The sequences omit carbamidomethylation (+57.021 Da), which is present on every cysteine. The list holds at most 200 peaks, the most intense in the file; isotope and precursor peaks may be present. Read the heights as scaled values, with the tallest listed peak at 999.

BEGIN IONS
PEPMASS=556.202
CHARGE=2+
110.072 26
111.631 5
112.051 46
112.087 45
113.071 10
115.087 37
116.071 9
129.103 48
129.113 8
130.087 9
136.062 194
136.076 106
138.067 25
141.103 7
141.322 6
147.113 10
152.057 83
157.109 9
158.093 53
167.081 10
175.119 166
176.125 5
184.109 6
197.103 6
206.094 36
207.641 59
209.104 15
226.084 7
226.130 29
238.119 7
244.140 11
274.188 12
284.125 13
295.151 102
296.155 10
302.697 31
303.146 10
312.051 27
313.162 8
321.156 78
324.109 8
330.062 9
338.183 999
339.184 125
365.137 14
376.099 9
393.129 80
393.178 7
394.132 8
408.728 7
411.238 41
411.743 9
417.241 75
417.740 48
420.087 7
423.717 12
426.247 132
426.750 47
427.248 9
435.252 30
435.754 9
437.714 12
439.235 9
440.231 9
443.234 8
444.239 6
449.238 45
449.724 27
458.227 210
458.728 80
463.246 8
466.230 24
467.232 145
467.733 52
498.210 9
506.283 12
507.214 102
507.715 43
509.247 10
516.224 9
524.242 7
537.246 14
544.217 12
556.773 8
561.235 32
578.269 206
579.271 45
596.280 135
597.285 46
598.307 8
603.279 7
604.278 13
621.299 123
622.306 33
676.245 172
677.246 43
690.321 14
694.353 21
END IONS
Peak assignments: imm. R-NH3 112.087, imm. R 129.113, imm. Y 136.076, y1-H2O 157.109, y1-NH3 158.093, y1 175.119, y1 iso1 176.125, b2-H3PO4 226.130, PAD internal 284.125, y2-NH3 321.156, b2 324.109, y2 338.183, y2 iso1 339.184, b3-H3PO4 393.129, b3-H3PO4 iso1 394.132, y7-H3PO4(2+) 423.717, precursor-H3PO4(2+) 507.214, precursor-H3PO4(2+) iso1 507.715, y4 524.242, b5-H3PO4 561.235, y5-H2O 603.279, y5-NH3 604.278, y5 621.299, y5 iso1 622.306, b6-H3PO4 676.245, b6-H3PO4 iso1 677.246, y6-H3PO4 690.321
Sequences that fit:
- S(+79.97)RS(+79.97)PADYR (0.99)
PTMs: phosphorylation on S1 and phosphorylation on S3 | Matched intensity: 48% | Bonds covered: 5 of 7

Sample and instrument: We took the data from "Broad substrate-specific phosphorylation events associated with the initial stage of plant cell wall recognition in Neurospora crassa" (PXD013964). Sample species: Neurospora crassa. Sample conditions: strain: FGSC 2489; genotype: wild type; medium: Vogel's salts, pre-grown on 2% sucrose; treatment: glucomannodextrins; dose: 2 mM; time: 2 minute; extract: IMAC phosphopeptide enrichment. These spectra were measured on Q Exactive.